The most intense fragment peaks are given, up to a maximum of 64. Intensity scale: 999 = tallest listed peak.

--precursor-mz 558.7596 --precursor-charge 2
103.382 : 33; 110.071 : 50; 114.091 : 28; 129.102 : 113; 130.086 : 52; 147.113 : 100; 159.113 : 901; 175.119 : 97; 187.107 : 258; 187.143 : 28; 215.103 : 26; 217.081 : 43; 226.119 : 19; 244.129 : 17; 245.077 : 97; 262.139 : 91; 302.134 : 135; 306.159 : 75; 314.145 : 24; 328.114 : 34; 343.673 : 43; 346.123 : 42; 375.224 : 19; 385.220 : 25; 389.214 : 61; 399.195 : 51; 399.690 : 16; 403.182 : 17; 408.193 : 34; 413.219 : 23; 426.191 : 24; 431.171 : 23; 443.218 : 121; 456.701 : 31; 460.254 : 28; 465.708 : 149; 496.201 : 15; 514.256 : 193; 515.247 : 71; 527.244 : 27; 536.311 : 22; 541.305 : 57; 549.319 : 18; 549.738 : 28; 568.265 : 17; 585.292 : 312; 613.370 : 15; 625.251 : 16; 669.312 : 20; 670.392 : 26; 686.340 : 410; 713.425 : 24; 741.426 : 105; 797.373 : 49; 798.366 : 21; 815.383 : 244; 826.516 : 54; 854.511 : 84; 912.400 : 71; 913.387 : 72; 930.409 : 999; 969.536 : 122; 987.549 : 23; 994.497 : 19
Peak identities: y1 = 175.12; y2 = 306.16; y3 = 443.22; y4 = 514.26; y5 = 585.29; y6 = 686.34; y6^2 = 343.67; y7 = 815.38; y7^2 = 408.19; y8 = 930.41; y8^2 = 465.71; y9^2 = 515.25; b2 = 187.11; b3 = 302.13; y3-NH3 = 426.19; y5-NH3 = 568.27; y6-NH3 = 669.31; y7-H2O = 797.37; y8-H2O = 912.40; y8-NH3 = 913.39; y8-H2O^2 = 456.70; a2 = 159.11; int. VD = 215.10; int. DE-CO = 217.08; int. TAA-H2O = 226.12; int. TAA = 244.13; int. DE = 245.08; int. DET-H2O = 328.11; int. DET = 346.12; immonium H = 110.07
Best hit: SVDETAAHMR - 0.99
Elemental formula: C44H73N15O17S
Theoretical neutral mass: 1115.5030 Da
Precursor error: +1.5 ppm
Intensity explained: 77%
Bonds covered: 9 of 9
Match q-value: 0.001
Protein: Methylmalonyl-CoA mutase (Amuc_1984, B2UNS9)
Measured neutral mass: 1115.505 Da

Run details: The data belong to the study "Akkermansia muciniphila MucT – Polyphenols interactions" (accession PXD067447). The sample was obtained from Akkermansia muciniphila ATCC BAA-835. Conditions of this sample: strain: MucT (ATCC BAA-835); material: cells; medium: basal medium; treatment: vehicle control; time: 21 h. The peptides result from digestion with trypsin. Fragmentation was carried out by HCD, with Orbitrap Exploris 480 as the instrument.